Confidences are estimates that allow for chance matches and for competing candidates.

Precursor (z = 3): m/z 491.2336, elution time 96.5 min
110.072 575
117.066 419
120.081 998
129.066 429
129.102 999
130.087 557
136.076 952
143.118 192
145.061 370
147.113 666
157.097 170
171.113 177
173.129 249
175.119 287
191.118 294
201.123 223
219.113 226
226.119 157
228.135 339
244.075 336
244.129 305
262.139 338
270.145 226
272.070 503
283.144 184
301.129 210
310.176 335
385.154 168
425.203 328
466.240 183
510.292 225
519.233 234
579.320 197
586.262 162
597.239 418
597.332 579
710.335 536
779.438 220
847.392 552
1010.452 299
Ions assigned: y1 +K = 147.113, y2 +D = 262.139, y3 +Y = 425.203, y6 +LGD = 710.335, y7 +H = 847.392, y8 +Y = 1010.452, b2 +SG = 145.061, b3 +V = 244.129, y1-H2O = 129.102, y1-NH3 = 130.087, b3-H2O = 226.119, a2 = 117.066, internal VA-CO = 143.118, internal GV = 157.097, internal VA = 171.113, internal AF-CO = 191.118, internal AF = 219.113, internal GVA = 228.135, internal YH = 301.129, internal AFYH = 519.233, immonium H = 110.072, immonium F = 120.081, immonium Y = 136.076
Best hit: SGVAFYHLGDYDK
Reliability: 0.99
Calculated mass: 1470.6779 Da
Precursor error: +0.7 ppm
Cleavages seen: 8 of 12
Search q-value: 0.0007
Protein's organism: Mus musculus
Stretches of unproven order: S1-G2, A4-F5, L8-D10

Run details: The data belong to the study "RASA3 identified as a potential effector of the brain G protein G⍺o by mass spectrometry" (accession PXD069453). The biological material was derived from Mus musculus. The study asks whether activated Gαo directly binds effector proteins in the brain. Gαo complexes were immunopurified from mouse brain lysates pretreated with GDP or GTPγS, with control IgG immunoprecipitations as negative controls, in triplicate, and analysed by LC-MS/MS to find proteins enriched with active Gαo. Recorded for this sample: material: whole brain lysate immunoprecipitate; treatment: anti-Gαo IP, GDP; dose: 100 µM nucleotide; extract: gel plug in-gel tryptic digest. Protease for the digest: trypsin. Instrument: Q Exactive Plus.